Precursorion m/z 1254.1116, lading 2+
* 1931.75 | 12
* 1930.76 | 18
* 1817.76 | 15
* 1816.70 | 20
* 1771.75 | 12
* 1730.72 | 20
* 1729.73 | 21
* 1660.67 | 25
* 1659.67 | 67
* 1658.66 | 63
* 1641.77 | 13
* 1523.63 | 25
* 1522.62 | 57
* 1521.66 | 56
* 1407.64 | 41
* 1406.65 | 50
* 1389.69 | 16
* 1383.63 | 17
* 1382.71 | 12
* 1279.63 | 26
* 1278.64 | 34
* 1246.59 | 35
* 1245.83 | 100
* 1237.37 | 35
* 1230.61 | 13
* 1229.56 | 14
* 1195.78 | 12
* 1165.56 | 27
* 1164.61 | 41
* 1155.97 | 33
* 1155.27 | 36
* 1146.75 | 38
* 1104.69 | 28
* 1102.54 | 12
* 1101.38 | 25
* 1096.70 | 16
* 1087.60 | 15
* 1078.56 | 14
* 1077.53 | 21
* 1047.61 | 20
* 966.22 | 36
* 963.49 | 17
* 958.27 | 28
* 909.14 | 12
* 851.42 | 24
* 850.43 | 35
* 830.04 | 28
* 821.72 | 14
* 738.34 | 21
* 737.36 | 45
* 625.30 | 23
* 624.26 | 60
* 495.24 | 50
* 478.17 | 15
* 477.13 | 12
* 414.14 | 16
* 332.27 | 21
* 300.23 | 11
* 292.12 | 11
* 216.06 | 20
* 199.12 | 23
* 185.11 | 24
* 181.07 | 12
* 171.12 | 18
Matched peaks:
- y1 +R(+10.01), 185.11
- y2 +F, 332.27
- y3 +Y, 495.24
- y4 +E, 624.26
- y5 +I, 737.36
- y6 +L, 850.43
- y7 +L, 963.49
- y8 +N, 1077.53
- y9 +S, 1164.61
- y10 +N, 1278.64
- y11 +Q, 1406.65
- y12 +D, 1521.66
- y13 +H, 1658.66
- y13 2+, 830.04
- y14 +A, 1729.73
- y15 +S, 1816.70
- y15 2+, 909.14
- y16 +N, 1930.76
- y16 2+, 966.22
- y17 2+ +Y, 1047.61
- y18 2+ +N, 1104.69
- y19 2+ +T, 1155.27
- b2 +VV, 199.12
- b3 +T, 300.23
- b4 +N, 414.14
- b10, 1101.38
- b11 +Q, 1229.56
- y3-H2O, 477.13
- y3-NH3, 478.17
- y11-NH3, 1389.69
- y13-NH3, 1641.77
- y20-H2O 2+, 1195.78
- b2-H2O, 181.07
- a2, 171.12
- y4 13C, 625.30
- y5 13C, 738.34
- y6 13C, 851.42
- y8 13C, 1078.56
- b10 13C, 1102.54
- y9 13C, 1165.56
- b11 13C, 1230.61
- y10 13C, 1279.63
- y11 13C, 1407.64
- y12 13C, 1522.62
- y13 13C, 1659.67
- y14 13C, 1730.72
- y15 13C, 1817.76
- y16 13C, 1931.75
Leading candidate: VVTNYNSAHDQNSNLLIEYFR(+10.01), probability 0.99
From protein: Protein-glutamine gamma-glutamyltransferase 2 (TGM2, P21980)
Residues: 297-317
Taxon: Homo sapiens
Neutral mass: 2506.209 Da
Order taken from the database: none

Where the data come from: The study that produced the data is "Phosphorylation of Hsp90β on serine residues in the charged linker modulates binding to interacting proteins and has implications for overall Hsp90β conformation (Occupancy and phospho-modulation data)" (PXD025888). The sample was prepared from Homo sapiens. Instrument = Orbitrap Fusion. The fragment scans are low resolution (about ±0.5 m/z).